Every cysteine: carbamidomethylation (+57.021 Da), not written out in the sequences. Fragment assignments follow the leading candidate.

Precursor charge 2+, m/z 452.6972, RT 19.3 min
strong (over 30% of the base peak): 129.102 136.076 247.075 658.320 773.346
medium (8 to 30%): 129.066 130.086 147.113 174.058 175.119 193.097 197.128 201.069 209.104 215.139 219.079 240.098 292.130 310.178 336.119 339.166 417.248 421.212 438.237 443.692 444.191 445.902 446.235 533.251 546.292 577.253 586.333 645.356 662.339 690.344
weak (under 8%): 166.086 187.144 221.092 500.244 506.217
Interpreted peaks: 147.113 = y_1, 310.178 = y_2, 438.237 = y_3, 658.320 = y_5, 773.346 = y_6, 247.075 = b_2, 129.102 = y_1-18, 130.086 = y_1-17, 421.212 = y_3-17, 219.079 = a_2, 443.692 = precursor-18^2+, 193.097 = GY-28 internal, 221.092 = GY internal, 292.130 = YQ internal, 336.119 = DGY internal, 136.076 = imm(Y)
Peptide: MDGYQYK
Certainty: 95%
PTMs: none; Share of listed intensity explained: 62%; Bonds covered: 5 of 6; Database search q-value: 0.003; Organism: Dictyostelium discoideum; Residues whose order the peaks leave open: G3-Y4

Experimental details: Sampled organism(s): Dictyostelium discoideum. Recorded for this sample: strain: AX3; genotype: wild type; treatment: immunoprecipitation with anti-O-Ser-fucose antibody; extract: anti-FOS immunoprecipitate. Proteins were digested with trypsin. Instrument: Q Exactive Plus, HCD.